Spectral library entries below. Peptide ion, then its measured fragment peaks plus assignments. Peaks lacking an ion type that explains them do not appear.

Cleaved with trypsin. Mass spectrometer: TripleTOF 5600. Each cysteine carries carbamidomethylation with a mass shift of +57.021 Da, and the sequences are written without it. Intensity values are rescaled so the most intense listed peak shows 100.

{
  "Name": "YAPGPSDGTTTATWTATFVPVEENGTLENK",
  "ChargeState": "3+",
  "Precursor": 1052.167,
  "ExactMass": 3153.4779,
  "msms": [[120.083, 6, "imm. F"], [159.092, 6, "imm. W"], [261.157, 15, "y(2)"], [372.191, 5, "y(3)-H2O"], [390.198, 13, "y(3)"], [454.194, 6, "internal PGPSD"], [455.211, 7, "internal PVEE"], [503.283, 7, "y(4)"], [569.260, 5, "internal PVEEN"], [604.328, 5, "y(5)"], [661.354, 10, "y(6)"], [688.300, 5, "b(7)"], [775.396, 11, "y(7)"], [846.378, 14, "b(9)"], [904.437, 14, "y(8)"], [947.408, 7, "b(10)"], [1033.482, 21, "y(9)"], [1048.453, 8, "b(11)"], [1101.480, 5, "b(12)-H2O"], [1119.487, 18, "b(12)"], [1132.553, 7, "y(10)"], [1202.520, 8, "b(13)-H2O"], [1211.595, 9, "y(11)-H2O"], [1212.572, 17, "y(11)-NH3"], [1220.542, 21, "b(13)"], [1229.602, 59, "y(11)"], [1310.653, 5, "y(12)-H2O"], [1326.594, 6, "y(25)-NH3++"], [1328.667, 100, "y(12)"], [1406.618, 21, "b(14)"], [1475.733, 18, "y(13)"], [1489.655, 6, "b(15)-H2O"], [1507.672, 10, "b(15)"], [1560.701, 20, "b(16)-H2O"], [1576.777, 15, "y(14)"], [1578.718, 10, "b(16)"], [1647.800, 6, "y(15)"], [1661.744, 42, "b(17)-H2O"], [1679.767, 28, "b(17)"], [1808.817, 82, "b(18)-H2O"], [1826.816, 27, "b(18)"], [1907.883, 8, "b(19)-H2O"], [1925.892, 87, "b(19)"], [3154.484, 97, "prec"]]
}
Estimated confidence: 0.99

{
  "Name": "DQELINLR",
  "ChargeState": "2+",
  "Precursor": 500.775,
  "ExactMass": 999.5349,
  "msms": [[158.094, 5, "y(1)-NH3"], [226.086, 9, "b(2)-H2O"], [243.131, 8, "internal EL"], [244.091, 42, "b(2)"], [271.176, 9, "y(2)-NH3"], [288.206, 12, "y(2)"], [356.116, 8, "b(3)-NH3"], [373.135, 16, "b(3)"], [385.218, 16, "y(3)-NH3"], [402.247, 38, "y(3)"], [469.196, 5, "b(4)-NH3"], [515.330, 78, "y(4)"], [628.412, 65, "y(5)"], [739.438, 12, "y(6)-H2O"], [757.459, 100, "y(6)"], [868.482, 9, "y(7)-NH3"], [885.503, 1, "y(7)"]]
}
Estimated confidence: 0.99